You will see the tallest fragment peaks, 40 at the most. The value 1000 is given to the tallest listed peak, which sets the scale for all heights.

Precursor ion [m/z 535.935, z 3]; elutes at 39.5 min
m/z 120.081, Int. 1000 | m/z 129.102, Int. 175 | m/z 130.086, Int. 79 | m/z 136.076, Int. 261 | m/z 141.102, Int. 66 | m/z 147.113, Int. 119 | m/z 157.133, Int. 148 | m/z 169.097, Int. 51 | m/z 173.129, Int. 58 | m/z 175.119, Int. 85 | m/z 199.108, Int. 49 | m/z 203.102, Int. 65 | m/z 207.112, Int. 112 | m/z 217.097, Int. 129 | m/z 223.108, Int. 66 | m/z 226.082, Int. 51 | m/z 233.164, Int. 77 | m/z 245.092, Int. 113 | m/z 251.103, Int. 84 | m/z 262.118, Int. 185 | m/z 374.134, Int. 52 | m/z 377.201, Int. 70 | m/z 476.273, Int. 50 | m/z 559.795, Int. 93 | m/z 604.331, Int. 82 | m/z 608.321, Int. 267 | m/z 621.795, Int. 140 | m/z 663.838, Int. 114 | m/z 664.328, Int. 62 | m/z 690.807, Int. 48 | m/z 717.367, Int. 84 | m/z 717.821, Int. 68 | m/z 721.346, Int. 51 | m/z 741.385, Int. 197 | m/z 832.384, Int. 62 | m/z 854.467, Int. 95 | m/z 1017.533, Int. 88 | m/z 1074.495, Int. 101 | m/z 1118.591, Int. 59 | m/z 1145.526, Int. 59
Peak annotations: 120.08 imm F; 129.10 y1-H2O; 130.09 y1-NH3; 136.08 imm Y; 147.11 y1; 199.11 internal PT; 245.09 b2-NH3; 262.12 b2; 374.13 b3-NH3; 377.20 y3; 476.27 y4; 559.80 y9²⁺; 604.33 y5; 608.32 y10²⁺; 663.84 y11-H2O²⁺; 664.33 y11-NH3²⁺; 721.35 b12-H2O²⁺; 741.39 y6; 854.47 y7; 1017.53 y8; 1118.59 y9
Potential peptides:
* FNEPTYLHQVTEK | high, 99%
PTMs: none
Formula: C73H108N18O23
Calculated monoisotopic mass: 1604.7835 Da
Cleavages seen: 10 of 12
Precursor neutral mass: 1604.783 Da
Stretches of unproven order: F1-N2, T11-E12

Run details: The material is from Maribacter sp. MAR_2009_72. The protease here was trypsin. Spectra were acquired by HCD fragmentation; the instrument was Q Exactive HF.